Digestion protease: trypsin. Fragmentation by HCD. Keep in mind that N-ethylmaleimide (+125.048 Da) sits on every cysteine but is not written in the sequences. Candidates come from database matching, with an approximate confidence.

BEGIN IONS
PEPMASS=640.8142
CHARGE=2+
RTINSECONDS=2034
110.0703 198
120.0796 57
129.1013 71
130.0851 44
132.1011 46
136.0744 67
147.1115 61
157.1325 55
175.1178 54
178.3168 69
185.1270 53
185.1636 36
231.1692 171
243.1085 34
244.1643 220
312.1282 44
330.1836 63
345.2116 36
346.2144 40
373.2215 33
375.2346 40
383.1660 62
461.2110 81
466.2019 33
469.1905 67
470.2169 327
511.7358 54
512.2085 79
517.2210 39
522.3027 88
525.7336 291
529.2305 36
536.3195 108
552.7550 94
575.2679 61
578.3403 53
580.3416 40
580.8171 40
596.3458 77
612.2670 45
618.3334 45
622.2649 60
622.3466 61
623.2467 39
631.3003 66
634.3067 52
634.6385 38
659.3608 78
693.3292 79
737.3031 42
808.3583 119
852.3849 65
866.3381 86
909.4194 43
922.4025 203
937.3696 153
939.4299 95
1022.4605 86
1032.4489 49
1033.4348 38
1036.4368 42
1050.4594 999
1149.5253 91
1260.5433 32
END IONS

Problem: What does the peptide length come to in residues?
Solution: 13 amino acid residues.

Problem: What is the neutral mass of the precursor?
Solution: 1279.614 Da, from (m/z − 1.00728) × 2.

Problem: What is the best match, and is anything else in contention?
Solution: IAENHGADGGQVL
Confidence: near certain

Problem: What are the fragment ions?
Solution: 110.0703 = imm. H | 132.1011 = y1 | 157.1325 = a2 | 185.1270 = b2 | 231.1692 = y2 | 243.1085 = internal-GGQ | 517.2210 = b11-NH3^2+ | 525.7336 = b11^2+ | 575.2679 = b12^2+ | 693.3292 = b7 | 808.3583 = b8 | 922.4025 = b10 | 1022.4605 = a11 | 1032.4489 = b11-H2O | 1033.4348 = b11-NH3 | 1050.4594 = b11 | 1149.5253 = b12

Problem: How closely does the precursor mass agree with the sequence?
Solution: Error in ppm: -1.4 (calculated m/z 640.8151).

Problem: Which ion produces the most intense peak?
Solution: What appears at m/z 1050.4594 is b11, namely the first 11 residues (IAENHGADGGQ), charge 1+.